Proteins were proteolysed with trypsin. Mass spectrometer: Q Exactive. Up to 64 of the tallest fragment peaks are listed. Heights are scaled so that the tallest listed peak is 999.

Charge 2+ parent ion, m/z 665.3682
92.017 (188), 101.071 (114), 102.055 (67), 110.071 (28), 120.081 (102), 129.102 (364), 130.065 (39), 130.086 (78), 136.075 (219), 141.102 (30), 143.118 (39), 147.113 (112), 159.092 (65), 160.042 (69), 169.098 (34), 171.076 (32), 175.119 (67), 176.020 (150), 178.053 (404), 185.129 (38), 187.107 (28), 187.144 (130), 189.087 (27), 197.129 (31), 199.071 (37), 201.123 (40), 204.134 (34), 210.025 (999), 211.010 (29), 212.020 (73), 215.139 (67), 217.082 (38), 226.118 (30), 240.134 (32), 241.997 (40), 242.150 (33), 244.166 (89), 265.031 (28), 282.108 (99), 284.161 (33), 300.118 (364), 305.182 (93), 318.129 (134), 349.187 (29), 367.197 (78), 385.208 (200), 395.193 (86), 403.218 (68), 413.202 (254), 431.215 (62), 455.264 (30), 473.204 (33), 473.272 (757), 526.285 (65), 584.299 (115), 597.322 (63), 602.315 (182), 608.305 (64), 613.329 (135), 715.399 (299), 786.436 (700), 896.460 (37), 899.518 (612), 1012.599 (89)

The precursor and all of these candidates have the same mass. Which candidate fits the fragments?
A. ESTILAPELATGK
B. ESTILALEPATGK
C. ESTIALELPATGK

ESTILALEPATGK (B).

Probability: 99%
Labelled peaks: 473.272 y5; 786.436 y8; 899.518 y9; 129.102 y1-H2O; 300.118 b3-H2O; 715.399 y7; 413.202 b4-H2O; 385.208 y8-NH3²⁺; 602.315 y6; 318.129 b3; 187.144 TI-CO internal; 584.299 y6-H2O; 147.113 y1; 305.182 y3; 1012.599 y10; 130.086 y1-NH3; 403.218 a4; 102.055 a1; 215.139 TI internal; 526.285 b5-H2O; 597.322 b6-H2O; 431.215 b4; 185.129 LA internal; 217.082 b2; 199.071 b2-H2O; 204.134 y2; 169.098 PA internal; 197.129 TI-H2O internal; 141.102 PA-CO internal; 455.264 y5-H2O; 187.107 y2-NH3; 189.087 a2